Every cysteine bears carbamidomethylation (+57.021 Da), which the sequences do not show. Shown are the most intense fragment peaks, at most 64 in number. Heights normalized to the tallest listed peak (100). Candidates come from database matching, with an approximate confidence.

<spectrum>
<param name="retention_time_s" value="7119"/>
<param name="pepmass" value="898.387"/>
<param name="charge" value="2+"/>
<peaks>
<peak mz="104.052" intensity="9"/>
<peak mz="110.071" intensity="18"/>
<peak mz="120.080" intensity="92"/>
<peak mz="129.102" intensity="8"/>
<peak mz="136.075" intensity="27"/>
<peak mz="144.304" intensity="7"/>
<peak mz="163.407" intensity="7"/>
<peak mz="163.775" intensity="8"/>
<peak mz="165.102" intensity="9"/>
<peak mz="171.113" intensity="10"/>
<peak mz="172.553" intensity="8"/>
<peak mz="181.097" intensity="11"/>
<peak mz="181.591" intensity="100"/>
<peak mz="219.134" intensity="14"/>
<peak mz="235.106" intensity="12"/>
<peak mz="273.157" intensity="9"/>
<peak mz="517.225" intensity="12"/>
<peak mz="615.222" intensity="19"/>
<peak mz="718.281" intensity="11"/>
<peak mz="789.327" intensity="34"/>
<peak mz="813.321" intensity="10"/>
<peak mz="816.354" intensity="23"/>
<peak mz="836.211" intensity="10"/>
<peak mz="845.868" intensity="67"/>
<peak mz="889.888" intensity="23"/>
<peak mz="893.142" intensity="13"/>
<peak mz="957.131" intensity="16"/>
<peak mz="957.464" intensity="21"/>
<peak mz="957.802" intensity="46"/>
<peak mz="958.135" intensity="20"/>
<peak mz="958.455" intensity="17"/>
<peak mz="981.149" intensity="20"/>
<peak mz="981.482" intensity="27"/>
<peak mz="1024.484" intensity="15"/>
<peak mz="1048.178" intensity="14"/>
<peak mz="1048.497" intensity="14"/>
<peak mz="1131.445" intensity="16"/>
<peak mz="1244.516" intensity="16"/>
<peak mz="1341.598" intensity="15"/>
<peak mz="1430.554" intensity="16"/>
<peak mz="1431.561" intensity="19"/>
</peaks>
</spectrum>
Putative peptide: FGSYCPTTCGIADFLS
Confidence: 0.90
Mods: only the fixed ones; Monoisotopic mass: 1794.7593 Da; Cleavages seen: 7 of 15; Protein: Fibrinogen gamma chain (FGG, P02679); Location: 41-56; Peptide ends: one end was not made by the enzyme
Fragment annotation:
- 120.08: immonium F
- 136.08: immonium Y
- 889.89: p-NH3(2+)
- 1431.56: b13 M+1
- 615.22: b5
- 1244.52: b11
- 1131.45: b10
- 1430.55: b13
- 1341.60: y12
- 219.13: y2
- 813.32: b7

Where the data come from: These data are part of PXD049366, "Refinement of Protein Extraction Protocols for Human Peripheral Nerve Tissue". The sample comes from Homo sapiens. The proteins underwent trypsin digestion. Note that the data were acquired on Orbitrap Eclipse with HCD fragmentation.